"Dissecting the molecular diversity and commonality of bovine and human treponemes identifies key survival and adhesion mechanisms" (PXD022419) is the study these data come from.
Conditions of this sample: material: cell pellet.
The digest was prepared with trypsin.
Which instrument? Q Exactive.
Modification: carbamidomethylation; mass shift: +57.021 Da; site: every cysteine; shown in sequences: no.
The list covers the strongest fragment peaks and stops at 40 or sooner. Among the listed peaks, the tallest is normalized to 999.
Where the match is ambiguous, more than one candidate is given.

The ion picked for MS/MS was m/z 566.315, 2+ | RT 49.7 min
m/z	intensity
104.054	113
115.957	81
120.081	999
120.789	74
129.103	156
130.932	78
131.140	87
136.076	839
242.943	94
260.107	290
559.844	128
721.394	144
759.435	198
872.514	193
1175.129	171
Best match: MQLIESALAR
Confidence: 60%
Also possible: n/a
Observed mass: 1130.615 Da
Peak assignments: y7 759.435; y8 872.514; b2 260.107; imm M 104.054